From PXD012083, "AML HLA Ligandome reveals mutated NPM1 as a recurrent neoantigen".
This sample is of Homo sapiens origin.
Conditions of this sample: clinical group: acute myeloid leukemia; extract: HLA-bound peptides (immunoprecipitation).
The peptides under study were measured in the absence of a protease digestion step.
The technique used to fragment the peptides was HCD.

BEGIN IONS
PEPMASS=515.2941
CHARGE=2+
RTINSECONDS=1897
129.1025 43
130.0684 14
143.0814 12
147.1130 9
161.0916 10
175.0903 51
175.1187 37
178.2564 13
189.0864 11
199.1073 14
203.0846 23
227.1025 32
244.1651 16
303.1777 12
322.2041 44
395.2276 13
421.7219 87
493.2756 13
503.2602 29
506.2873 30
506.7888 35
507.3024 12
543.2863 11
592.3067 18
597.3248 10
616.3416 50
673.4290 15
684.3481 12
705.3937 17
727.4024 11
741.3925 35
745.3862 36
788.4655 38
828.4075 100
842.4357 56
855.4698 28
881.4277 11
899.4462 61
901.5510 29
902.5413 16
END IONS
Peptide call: KREELAQR (very high)
Mods: none; Monoisotopic mass: 1028.5727 Da; Precursor mass error: +0.9 ppm; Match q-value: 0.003; Protein match: Ensconsin (MAP7, Q14244); Position in protein: 511-518; Organism: Homo sapiens; Precursor neutral mass: 1028.574 Da
Ion assignments: [(175.1187, "y1"), (303.1777, "y2"), (506.2873, "p-H2O^2"), (506.7888, "p-H2O^2+i"), (543.2863, "b4"), (616.3416, "y5"), (727.4024, "b6"), (745.3862, "y6"), (855.4698, "b7")]